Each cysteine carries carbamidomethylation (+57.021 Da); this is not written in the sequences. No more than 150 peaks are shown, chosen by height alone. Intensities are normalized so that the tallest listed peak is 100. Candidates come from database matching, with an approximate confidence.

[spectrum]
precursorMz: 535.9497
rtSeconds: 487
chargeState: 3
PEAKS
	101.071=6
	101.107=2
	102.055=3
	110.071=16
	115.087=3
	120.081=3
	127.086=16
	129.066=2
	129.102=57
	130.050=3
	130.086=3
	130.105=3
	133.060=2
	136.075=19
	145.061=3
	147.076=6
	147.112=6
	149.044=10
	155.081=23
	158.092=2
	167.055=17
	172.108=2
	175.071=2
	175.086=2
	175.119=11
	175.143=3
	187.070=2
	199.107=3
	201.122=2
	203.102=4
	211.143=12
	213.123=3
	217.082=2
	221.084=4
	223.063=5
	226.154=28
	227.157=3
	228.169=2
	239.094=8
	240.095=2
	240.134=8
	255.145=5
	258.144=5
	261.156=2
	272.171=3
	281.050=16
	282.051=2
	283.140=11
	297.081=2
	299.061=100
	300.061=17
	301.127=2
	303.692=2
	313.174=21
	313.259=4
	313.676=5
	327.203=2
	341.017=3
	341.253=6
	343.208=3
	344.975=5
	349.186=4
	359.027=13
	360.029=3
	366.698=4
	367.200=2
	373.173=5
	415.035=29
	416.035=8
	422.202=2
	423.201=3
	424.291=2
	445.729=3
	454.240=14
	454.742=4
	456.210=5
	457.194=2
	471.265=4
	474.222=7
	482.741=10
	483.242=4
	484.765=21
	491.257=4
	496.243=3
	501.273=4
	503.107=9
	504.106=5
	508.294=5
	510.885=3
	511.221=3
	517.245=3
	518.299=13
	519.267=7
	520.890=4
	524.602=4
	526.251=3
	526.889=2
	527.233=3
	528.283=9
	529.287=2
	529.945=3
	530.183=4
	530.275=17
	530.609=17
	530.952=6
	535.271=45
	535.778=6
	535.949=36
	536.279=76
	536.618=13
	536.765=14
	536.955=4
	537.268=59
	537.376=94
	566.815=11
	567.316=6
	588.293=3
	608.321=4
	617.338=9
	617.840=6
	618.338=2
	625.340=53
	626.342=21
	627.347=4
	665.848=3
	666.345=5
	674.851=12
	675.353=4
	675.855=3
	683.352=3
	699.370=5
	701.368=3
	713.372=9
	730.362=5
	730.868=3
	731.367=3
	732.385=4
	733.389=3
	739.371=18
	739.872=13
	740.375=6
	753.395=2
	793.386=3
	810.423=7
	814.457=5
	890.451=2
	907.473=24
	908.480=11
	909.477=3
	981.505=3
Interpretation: KEDTPKPGQPGQAPR (0.99)
Modified residues: none | Formula: C68H112N22O23 | Theoretical neutral mass: 1604.8271 Da | Precursor mass error: +0.1 ppm | Explained intensity: 33% | Bond coverage: 13 of 14 | Neutral mass: 1604.827 Da | Residues whose order the peaks leave open: P5-K6
Ion assignments:
  175.119 y1+ +R
  272.171 y2+ +P
  343.208 y3+ +A
  172.108 y3++
  471.265 y4+ +Q
  528.283 y5+ +G
  625.340 y6+ +P
  313.174 y6++
  753.395 y7+ +Q
  810.423 y8+ +G
  907.473 y9+ +P
  454.240 y9++
  566.815 y11++ +PK
  617.338 y12++ +T
  674.851 y13++ +D
  739.371 y14++ +E
  258.144 b2+ +KE
  373.173 b3+ +D
  474.222 b4+ +T
  699.370 b6+ +PK
  981.505 b9+ +PGQ
  491.257 b9++
  158.092 y1-NH3+
  255.145 y2-NH3+
  793.386 y8-NH3+
  890.451 y9-NH3+
  445.729 y9-NH3++
  665.848 y13-H2O++
  730.362 y14-H2O++
  240.134 b2-H2O+
  456.210 b4-H2O+
  457.194 b4-NH3+
  482.741 b9-NH3++
  101.107 a1+
  529.945 precursor-H2O+++
  530.275 precursor-NH3+++
  535.949 precursor+++
  283.140 internal-PGQ
  327.203 internal-TPK
  101.071 Q immonium
  102.055 E immonium
  313.676 y6++ isotope
  454.742 y9++ isotope
  483.242 b9-NH3++ isotope
  529.287 y5+ isotope
  530.609 precursor-NH3+++ isotope
  567.316 y11++ isotope
  617.840 y12++ isotope
  618.338 y12++ 2nd isotope
  626.342 y6+ isotope
  627.347 y6+ 2nd isotope
  675.353 y13++ isotope
  675.855 y13++ 2nd isotope
  730.868 y14-H2O++ isotope
  731.367 y14-H2O++ 2nd isotope
  739.872 y14++ isotope
  740.375 y14++ 2nd isotope
  908.480 y9+ isotope
  909.477 y9+ 2nd isotope

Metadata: Taxonomy: Arabidopsis thaliana. Sample conditions: material: anthers; time: flower stage 12-15; genotype: wild type; extract: anti-GFP immunoprecipitation. The proteins were cleaved with trypsin. Data were collected with HCD fragmentation on LTQ.